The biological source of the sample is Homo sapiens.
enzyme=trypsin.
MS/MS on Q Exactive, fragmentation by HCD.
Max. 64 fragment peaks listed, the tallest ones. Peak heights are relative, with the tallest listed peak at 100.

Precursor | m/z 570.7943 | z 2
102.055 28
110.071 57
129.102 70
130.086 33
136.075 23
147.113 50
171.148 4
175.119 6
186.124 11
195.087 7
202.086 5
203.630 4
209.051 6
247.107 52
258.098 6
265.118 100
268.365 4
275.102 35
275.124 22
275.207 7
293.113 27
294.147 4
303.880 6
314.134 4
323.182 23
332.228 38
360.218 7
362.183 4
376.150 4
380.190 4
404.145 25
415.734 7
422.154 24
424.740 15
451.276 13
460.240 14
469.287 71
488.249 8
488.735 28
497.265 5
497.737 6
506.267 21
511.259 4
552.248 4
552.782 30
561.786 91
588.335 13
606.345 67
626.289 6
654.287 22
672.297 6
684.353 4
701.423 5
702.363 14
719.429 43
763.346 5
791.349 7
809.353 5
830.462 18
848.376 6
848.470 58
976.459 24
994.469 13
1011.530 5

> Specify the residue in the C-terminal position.
It is lysine (K).

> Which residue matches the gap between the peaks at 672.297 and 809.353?
The spacing comes out at 137.056. That corresponds to histidine (H), residue mass 137.059.

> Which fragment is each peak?
147.113: y1 +K; 275.207: y2 +K; 332.228: y3 +G; 469.287: y4 +H; 606.345: y5 +H; 719.429: y6 +I; 360.218: y6^2+; 848.470: y7 +E; 424.740: y7^2+; 1011.530: y8 +Y; 506.267: y8^2+; 293.113: b2 +EY; 422.154: b3 +E; 672.297: b5 +IH; 809.353: b6 +H; 994.469: b8 +GK; 497.737: b8^2+; 129.102: y1-H2O; 130.086: y1-NH3; 451.276: y4-H2O; 830.462: y7-H2O; 415.734: y7-H2O^2+; 497.265: y8-H2O^2+; 275.102: b2-H2O; 404.145: b3-H2O; 654.287: b5-H2O; 791.349: b6-H2O; 976.459: b8-H2O; 488.735: b8-H2O^2+; 102.055: a1; 265.118: a2; 561.786: prec-H2O^2+; 186.124: int(GK); 195.087: int(HG); 275.124: int(HH); 323.182: int(HGK); 362.183: int(EIH-H2O); 380.190: int(EIH); 460.240: int(HHGK); 110.071: immonium H; 136.075: immonium Y

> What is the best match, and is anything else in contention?
EYEIHHGKK (high, 99%)

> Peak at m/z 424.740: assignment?
Peak at m/z 424.740, assigned y7^2+: the last 7 residues (EIHHGKK), charge 2+.

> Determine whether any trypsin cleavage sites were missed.
1 left uncut: after K8.